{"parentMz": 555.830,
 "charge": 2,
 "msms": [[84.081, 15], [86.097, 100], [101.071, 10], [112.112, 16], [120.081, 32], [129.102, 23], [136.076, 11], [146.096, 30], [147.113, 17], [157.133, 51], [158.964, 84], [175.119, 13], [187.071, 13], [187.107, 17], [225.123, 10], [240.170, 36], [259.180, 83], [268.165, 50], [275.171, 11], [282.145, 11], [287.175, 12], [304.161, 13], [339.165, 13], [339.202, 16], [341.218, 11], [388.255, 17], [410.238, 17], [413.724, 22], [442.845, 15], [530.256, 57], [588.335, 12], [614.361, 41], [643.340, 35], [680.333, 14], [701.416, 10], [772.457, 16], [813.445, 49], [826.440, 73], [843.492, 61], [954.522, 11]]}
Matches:
- [Delta:H(2)C(2)]-LQAALAELQK (prob. 0.85)
- something unlisted (prob. 0.15)
Matched intensity: 38%
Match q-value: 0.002
Source protein: Uncharacterized protein (NCAV_1579, A0A2K5AT13)
Protein positions: 154-163
Protein's organism: Candidatus Nitrosocaldus
Observed mass: 1109.645 Da
Residues the ladder does not order: L1-Q2, A6-E7
Annotation: 147.113 -> y1 | 275.171 -> y2 | 388.255 -> y3 | 588.335 -> y5 | 701.416 -> y6 | 772.457 -> y7 | 843.492 -> y8 | 268.165 -> b2 | 339.202 -> b3 | 410.238 -> b4 | 129.102 -> y1-H2O | 954.522 -> y9-NH3 | 112.112 -> a1 | 240.170 -> a2 | 84.081 -> imm K-NH3 | 86.097 -> imm L/I | 101.071 -> imm Q

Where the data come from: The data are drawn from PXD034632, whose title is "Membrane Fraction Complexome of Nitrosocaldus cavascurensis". Taxon: Candidatus Nitrosocaldus cavascurensis. Sample details: material: cell membrane fraction; medium: freshwater medium with 1 mM ammonium chloride and 1 mM pyruvate; setting: bioreactor batch culture at 68 °C, pH 7.0; extract: n-dodecyl-beta-D-maltoside solubilized membrane proteins, blue-native PAGE gel bands. The digestion used trypsin. Analysis was carried out on Q Exactive HF. Charge deconvolution was applied to those fragments whose charge was readable.